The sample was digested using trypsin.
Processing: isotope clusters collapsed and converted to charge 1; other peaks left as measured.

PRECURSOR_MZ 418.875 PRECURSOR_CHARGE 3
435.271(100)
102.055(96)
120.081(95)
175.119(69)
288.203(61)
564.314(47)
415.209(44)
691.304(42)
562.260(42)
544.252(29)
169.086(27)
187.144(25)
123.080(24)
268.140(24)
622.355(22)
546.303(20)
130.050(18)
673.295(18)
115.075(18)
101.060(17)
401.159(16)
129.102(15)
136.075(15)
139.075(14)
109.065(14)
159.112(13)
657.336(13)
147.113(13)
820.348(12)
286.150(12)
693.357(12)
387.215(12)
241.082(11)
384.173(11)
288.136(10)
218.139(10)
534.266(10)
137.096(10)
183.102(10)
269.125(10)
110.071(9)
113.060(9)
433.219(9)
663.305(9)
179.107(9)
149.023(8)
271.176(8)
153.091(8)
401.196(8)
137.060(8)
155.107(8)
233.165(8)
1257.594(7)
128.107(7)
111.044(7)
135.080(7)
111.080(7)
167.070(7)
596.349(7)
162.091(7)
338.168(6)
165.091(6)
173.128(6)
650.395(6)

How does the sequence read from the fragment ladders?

The 3+ precursor ion, m/z 418.875, has neutral mass 1253.603 Da.

From a start of water plus a proton (19.018), the y ions read from the C-terminal end:
y1 175.119: +156.101 = R
y2 288.203: +113.084 = L/I
y3 435.271: +147.068 = F
y4 564.314: +129.043 = E
y5 693.357: +129.043 = E
Delta (MH+ - last y): 561.25 = a gap that this step does not resolve

b series, read from the N-terminus, starting from a proton (1.007):
b2 286.150: +285.143 = a gap that fits E + R, or V + W (order open)
b3 433.219: +147.069 = F
b4 562.260: +129.041 = E
b5 691.304: +129.044 = E
b6 820.348: +129.044 = E
Gap from the last b ion to MH+ - H2O: 416.25 = a gap that this step does not resolve

Putting the steps together: [gap 285.143]FEEEFLR. This is not a full sequence. I and L are not distinguished.

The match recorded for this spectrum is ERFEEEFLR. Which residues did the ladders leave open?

ER accounts for the 285.143 gap (calc. 285.144).
The whole peptide comes to 1253.604 Da, against 1253.603 measured.

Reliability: secure
Labelled peaks: 102.055 [a1], 120.081 [immonium F], 175.119 [y1], 218.139 [y3 2+], 268.140 [b2-H2O], 269.125 [b2-NH3], 271.176 [y2-NH3], 286.150 [b2], 288.203 [y2], 415.209 [b3-H2O], 433.219 [b3], 435.271 [y3], 534.266 [a4], 544.252 [b4-H2O], 546.303 [y4-H2O], 562.260 [b4], 564.314 [y4], 663.305 [a5], 673.295 [b5-H2O], 691.304 [b5], 693.357 [y5], 820.348 [b6]